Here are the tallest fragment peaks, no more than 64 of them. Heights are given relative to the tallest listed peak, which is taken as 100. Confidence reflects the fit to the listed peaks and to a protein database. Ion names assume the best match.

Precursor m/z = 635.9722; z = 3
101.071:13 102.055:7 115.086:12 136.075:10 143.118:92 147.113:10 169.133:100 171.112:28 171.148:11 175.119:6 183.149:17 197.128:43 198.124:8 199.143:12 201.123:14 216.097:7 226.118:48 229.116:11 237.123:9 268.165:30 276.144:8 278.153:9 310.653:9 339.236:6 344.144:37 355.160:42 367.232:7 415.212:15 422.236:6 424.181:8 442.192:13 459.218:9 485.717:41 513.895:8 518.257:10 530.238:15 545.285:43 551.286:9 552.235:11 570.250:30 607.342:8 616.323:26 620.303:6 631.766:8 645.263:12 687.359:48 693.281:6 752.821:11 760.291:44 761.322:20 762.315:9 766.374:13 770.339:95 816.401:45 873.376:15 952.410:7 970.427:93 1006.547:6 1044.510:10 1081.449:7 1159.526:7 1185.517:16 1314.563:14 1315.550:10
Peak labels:
mz,ion
101.071,imm. Q
102.055,imm. E
143.118,a2
147.113,y1
169.133,internal PV-28
171.112,b2
197.128,internal PV
198.124,internal PQ-28
216.097,internal SQ
226.118,internal PQ
268.165,b3
278.153,y2
339.236,a4
355.160,internal PQE
367.232,b4
415.212,y3
422.236,internal PVPQ
442.192,internal PQES
485.717,y8^2
530.238,y4
570.250,internal PQESQ
645.263,y5
693.281,internal PIDDDH
760.291,y6
770.339,y13^2
873.376,y7
952.410,y8-18
970.427,y8
1081.449,y9-17
1185.517,y10
1314.563,y11
Best candidate: GLPVPQESQPIDDDHMK
Posterior probability: 99%
Precursor error: +0.5 ppm
Explained intensity: 65%
Observed mass: 1904.895 Da
Order taken from the database: G1-L2, P5-Q6, S8-Q9
Likely also present: LDDLEAAPAAMR, charge 2, m/z 636.82; its peaks: y1 175.119, b2 229.116, b3 344.144, y5 545.285, y6 616.323, y7 687.359, y8 816.401, y10 1044.510

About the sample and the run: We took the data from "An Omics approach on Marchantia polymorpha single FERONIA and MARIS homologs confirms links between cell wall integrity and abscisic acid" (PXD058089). Material from Marchantia polymorpha was analysed. Recorded for this sample: run type: fraction series; material: thallus with rhizoids; pooled conditions: Tak-1, Tak-2, Mpfer-1, Mpmri-1; extract: strong cation exchange fractionation; fraction: SCX fraction 5. Proteins were subjected to digestion with trypsin. Spectra were recorded on Q Exactive Plus using HCD fragmentation.